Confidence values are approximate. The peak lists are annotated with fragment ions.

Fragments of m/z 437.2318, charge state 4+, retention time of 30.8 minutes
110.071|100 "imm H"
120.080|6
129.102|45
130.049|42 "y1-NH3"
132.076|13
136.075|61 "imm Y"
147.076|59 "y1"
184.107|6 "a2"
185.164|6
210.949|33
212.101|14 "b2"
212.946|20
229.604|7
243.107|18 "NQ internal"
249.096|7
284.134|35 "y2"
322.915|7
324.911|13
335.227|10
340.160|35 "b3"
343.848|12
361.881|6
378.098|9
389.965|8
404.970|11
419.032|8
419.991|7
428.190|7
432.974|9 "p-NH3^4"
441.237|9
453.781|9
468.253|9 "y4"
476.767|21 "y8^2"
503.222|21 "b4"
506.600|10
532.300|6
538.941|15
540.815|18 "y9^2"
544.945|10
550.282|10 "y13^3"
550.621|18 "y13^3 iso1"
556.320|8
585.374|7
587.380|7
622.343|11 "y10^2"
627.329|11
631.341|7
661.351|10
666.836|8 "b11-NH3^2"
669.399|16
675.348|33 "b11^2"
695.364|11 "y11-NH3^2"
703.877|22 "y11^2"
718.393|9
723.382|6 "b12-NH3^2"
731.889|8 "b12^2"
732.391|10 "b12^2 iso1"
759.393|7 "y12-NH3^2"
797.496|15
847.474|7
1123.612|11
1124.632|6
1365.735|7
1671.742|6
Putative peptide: PNQYYKIRSQAIHQ - 99%
Modifications: none; Monoisotopic mass: 1744.9009 Da; Intensity explained: 58%; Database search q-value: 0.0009; From protein: Lysine--tRNA ligase (KARS1, Q15046); Protein positions: 73-86; Stretches of unproven order: I7-Q10

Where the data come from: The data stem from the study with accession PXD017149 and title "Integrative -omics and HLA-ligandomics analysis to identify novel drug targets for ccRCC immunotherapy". Taxon: Homo sapiens. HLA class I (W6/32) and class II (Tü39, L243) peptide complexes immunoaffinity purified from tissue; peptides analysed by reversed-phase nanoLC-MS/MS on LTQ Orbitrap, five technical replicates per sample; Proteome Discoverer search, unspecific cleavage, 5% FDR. Experimental condition: material: tumor tissue; clinical group: clear cell renal cell carcinoma; extract: HLA class II peptides (Tü39 and L243 immunoprecipitation). The peptides went into the measurement without being digested by a protease. Instrument = LTQ Orbitrap; fragmentation = HCD.